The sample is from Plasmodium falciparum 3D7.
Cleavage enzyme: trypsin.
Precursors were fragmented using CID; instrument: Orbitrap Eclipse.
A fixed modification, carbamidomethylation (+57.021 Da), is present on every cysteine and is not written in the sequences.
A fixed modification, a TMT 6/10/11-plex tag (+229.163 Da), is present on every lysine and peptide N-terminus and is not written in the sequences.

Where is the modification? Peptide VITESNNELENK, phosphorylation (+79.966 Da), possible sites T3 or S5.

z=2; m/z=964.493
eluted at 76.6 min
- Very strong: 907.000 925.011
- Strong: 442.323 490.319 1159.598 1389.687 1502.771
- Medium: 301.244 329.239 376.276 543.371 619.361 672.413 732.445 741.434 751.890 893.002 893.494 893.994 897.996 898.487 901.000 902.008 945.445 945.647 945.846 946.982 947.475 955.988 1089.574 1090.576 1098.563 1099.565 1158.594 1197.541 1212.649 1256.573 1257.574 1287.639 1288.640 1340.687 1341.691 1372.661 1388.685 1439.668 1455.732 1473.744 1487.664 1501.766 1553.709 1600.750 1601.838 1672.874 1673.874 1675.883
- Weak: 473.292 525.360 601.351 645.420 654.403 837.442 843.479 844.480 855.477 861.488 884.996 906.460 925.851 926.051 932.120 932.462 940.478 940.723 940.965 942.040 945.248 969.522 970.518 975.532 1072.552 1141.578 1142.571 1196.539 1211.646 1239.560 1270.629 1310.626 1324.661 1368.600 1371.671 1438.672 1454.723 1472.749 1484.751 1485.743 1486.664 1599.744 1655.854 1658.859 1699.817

S5 is the modified position, so the peptide reads VITES(+79.97)NNELENK. Supporting ion data: b3+ at 543.371, b4+ at 672.413 and y8+ at 1256.573. Fit: S5, not T3.

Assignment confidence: very strong
Fragment assignments: {"a1+": 301.244, "b1+": 329.239, "y1+": 376.276, "b2+": 442.323, "y2-NH3+": 473.292, "y2+": 490.319, "b3-H2O+": 525.360, "b3+": 543.371, "y3-H2O+": 601.351, "y3+": 619.361, "b4-H2O+": 654.403, "b4+": 672.413, "y4+": 732.445, "b5-H3PO4+": 741.434, "y5-H2O+": 843.479, "b6-H3PO4+": 855.477, "y5+": 861.488, "prec-NH3++": 955.988, "b7-H3PO4+": 969.522, "y6+": 975.532, "y7-NH3+": 1072.552, "y7+": 1089.574, "b8-H3PO4+": 1098.563, "y8-H3PO4+": 1158.594, "b8+": 1196.539, "b9-H3PO4+": 1211.646, "y8+": 1256.573, "y8+ 13C": 1257.574, "y9-H3PO4+": 1287.639, "b10-H3PO4+": 1340.687, "y9-NH3+": 1368.600, "y10-H3PO4+": 1388.685, "b10+": 1438.672, "b11-H3PO4+": 1454.723, "y10+": 1486.664, "y11-H3PO4+": 1501.766, "y11+": 1599.744}